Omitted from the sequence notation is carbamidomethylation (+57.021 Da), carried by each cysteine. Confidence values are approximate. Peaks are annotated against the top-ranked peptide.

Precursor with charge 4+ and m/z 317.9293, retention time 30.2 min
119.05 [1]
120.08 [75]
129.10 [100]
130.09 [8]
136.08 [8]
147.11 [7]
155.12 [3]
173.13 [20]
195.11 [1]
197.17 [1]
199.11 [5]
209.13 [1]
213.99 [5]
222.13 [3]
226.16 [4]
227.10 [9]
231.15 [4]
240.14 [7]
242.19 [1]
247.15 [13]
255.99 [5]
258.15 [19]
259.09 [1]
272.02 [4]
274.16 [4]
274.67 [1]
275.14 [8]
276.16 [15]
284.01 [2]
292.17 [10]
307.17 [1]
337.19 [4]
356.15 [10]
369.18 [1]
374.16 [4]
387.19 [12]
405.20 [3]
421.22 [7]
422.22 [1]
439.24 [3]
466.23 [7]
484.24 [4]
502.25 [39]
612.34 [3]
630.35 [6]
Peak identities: 147.11 [y1]; 276.16 [y2]; 405.20 [y3]; 502.25 [y4]; 630.35 [y5]; 292.17 [b2]; 439.24 [b3]; 129.10 [y1-H2O]; 130.09 [y1-NH3]; 258.15 [y2-H2O]; 387.19 [y3-H2O]; 484.24 [y4-H2O]; 612.34 [y5-H2O]; 307.17 [y5-NH3++]; 274.16 [b2-H2O]; 275.14 [b2-NH3]; 421.22 [b3-H2O]; 199.11 [internal-PE-CO]; 226.16 [internal-KP]; 227.10 [internal-PE]; 242.19 [internal-LK]; 259.09 [internal-EE]; 356.15 [internal-PEE]; 120.08 [imm F]; 136.08 [imm Y]
Putative peptide: KYFSLKPEEK
ID confidence: 99%
PTMs: none | Chemical formula: C60H93N13O17 | Theoretical neutral mass: 1267.6812 Da | Mass error: +5.4 ppm | Share of listed intensity explained: 80% | Cleavages seen: 7 of 9 | From protein: CD2-associated protein (CD2AP, Q9Y5K6) | Position in protein: 360-369 | Taxon: Homo sapiens | Observed mass: 1267.688 Da

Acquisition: Sample: Homo sapiens. Protein digestion was performed with trypsin. Tandem mass spectra were obtained by HCD.